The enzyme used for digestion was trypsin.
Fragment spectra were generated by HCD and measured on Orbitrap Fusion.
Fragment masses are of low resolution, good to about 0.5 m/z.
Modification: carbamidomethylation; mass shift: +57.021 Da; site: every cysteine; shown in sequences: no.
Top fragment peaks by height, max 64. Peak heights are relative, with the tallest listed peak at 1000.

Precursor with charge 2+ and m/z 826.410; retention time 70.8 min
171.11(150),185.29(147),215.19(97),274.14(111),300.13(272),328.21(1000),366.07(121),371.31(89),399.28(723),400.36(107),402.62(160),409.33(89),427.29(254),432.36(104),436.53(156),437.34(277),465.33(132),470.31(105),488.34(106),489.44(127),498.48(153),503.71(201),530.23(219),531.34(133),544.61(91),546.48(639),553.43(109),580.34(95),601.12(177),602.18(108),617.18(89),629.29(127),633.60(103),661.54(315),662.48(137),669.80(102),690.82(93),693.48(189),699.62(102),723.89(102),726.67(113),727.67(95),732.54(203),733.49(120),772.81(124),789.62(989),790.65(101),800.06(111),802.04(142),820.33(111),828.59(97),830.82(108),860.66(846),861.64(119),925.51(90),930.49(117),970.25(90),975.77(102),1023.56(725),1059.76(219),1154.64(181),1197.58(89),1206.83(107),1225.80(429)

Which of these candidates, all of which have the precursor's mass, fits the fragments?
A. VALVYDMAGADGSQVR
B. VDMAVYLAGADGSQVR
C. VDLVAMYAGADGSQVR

Candidate C, VDLVAMYAGADGSQVR.

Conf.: 0.99
Peak assignments: b2 (215.19) | b3 (328.21) | a4 (399.28) | y3 (402.62) | b4-H2O (409.33) | b4 (427.29) | y4 (489.44) | b5 (498.48) | y5 (546.48) | y6 (661.54) | y6 13C (662.48) | y7 (732.54) | y7 13C (733.49) | y8 (789.62) | y8 13C (790.65) | y9 (860.66) | y9 13C (861.64) | y10 (1023.56) | y11 (1154.64) | y12 (1225.80)